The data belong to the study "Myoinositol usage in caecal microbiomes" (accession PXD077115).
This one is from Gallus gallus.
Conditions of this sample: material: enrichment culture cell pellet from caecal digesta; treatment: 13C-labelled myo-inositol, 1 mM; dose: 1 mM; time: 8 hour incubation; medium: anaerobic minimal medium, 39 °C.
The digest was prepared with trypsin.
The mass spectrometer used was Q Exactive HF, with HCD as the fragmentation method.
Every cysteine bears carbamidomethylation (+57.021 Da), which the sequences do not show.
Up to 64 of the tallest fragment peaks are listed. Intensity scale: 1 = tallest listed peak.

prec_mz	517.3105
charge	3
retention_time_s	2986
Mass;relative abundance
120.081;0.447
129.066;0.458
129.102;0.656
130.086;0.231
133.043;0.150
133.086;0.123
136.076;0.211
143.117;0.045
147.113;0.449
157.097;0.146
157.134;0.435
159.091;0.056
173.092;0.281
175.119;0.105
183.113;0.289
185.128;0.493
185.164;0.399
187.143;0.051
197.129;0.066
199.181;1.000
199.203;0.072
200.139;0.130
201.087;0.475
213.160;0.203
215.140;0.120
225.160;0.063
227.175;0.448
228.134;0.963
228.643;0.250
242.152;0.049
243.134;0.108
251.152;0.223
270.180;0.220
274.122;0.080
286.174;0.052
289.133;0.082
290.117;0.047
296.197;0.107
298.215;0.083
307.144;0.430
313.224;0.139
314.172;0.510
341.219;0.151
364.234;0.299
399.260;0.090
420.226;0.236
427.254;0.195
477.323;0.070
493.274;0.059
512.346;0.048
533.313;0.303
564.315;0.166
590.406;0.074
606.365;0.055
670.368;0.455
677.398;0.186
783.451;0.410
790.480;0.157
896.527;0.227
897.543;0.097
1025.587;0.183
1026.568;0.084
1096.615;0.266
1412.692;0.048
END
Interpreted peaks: [(129.066, "b2"), (129.102, "y1-H2O"), (130.086, "y1-NH3"), (133.043, "immonium C(cam)"), (147.113, "y1"), (200.139, "a3"), (228.134, "b3"), (270.180, "internal GVL"), (289.133, "y2-H2O"), (290.117, "y2-NH3"), (298.215, "internal LLA"), (307.144, "y2"), (313.224, "a4"), (314.172, "internal LAE"), (341.219, "b4"), (364.234, "internal ILH"), (420.226, "y3"), (427.254, "internal LLAE"), (493.274, "internal EILH"), (533.313, "y4"), (670.368, "y5"), (783.451, "y6"), (896.527, "y7"), (1025.587, "y8"), (1096.615, "y9")]
Suggested sequence: AGVLLAEILHLLCK
Certainty: 99%
Modified residues: only the fixed ones; Calculated monoisotopic mass: 1548.9062 Da; Precursor error: +2.3 ppm; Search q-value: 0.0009; Organism: Gallus gallus; Neutral mass: 1548.910 Da